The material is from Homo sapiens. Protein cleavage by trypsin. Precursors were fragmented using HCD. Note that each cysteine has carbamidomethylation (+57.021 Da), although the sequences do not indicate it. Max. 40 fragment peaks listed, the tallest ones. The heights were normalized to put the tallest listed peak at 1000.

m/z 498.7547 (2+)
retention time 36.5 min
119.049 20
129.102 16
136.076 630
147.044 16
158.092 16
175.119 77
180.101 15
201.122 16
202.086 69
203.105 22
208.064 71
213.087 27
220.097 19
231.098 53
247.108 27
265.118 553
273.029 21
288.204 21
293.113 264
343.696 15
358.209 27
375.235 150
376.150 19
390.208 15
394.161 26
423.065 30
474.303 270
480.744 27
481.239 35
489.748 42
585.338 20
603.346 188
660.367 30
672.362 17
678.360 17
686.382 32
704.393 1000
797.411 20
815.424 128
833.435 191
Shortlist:
1. YETEVSLR: 99%
Explained intensity: 89%; Bonds covered: 7 of 7; Source protein: Keratin, type I cuticular Ha5 (KRT35, Q92764); Protein positions: 186-193; Species: Homo sapiens; Neutral mass: 995.495 Da; Order taken from the database: none
Peak assignments:
mz,ion
175.119,y1
288.204,y2
375.235,y3
474.303,y4
603.346,y5
704.393,y6
833.435,y7
293.113,b2
394.161,b3
158.092,y1-NH3
358.209,y3-NH3
585.338,y5-H2O
686.382,y6-H2O
343.696,y6-H2O++
815.424,y7-H2O
376.150,b3-H2O
265.118,a2
489.748,parent-H2O++
201.122,internal SL
203.105,internal ET-CO
213.087,internal ET-H2O
231.098,internal ET
136.076,Imm-Y